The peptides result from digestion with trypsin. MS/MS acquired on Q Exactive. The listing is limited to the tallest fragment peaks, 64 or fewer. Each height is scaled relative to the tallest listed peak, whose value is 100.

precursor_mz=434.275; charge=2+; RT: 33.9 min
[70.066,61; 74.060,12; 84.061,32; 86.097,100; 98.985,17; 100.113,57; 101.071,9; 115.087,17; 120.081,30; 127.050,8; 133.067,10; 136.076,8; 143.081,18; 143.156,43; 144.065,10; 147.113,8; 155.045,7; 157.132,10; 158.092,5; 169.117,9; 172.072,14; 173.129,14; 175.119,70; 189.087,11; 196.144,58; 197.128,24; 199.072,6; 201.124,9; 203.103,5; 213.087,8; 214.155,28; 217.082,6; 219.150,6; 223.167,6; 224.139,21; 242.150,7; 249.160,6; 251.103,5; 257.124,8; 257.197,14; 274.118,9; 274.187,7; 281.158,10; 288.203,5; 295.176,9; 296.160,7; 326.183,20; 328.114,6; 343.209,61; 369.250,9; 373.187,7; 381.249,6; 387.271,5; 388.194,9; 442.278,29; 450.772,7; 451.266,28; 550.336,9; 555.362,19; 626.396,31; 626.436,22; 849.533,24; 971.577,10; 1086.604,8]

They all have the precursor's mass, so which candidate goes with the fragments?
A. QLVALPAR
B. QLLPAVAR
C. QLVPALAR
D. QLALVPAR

Answer: D
Series b and y, matched ions: 4 for A, 3 for B, 3 for C and 6 for D.

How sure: 99%
Peak labels:
| m/z | ion |
|---|---|
| 175.119 | y1 |
| 343.209 | y3 |
| 442.278 | y4 |
| 555.362 | y5 |
| 626.396 | y6 |
| 242.150 | b2 |
| 158.092 | y1-17 |
| 326.183 | y3-17 |
| 224.139 | b2-18 |
| 295.176 | b3-18 |
| 296.160 | b3-17 |
| 101.071 | a1 |
| 214.155 | a2 |
| 197.128 | VP internal |
| 381.249 | ALVP internal |
| 70.066 | imm(P) |
| 86.097 | imm(L/I) |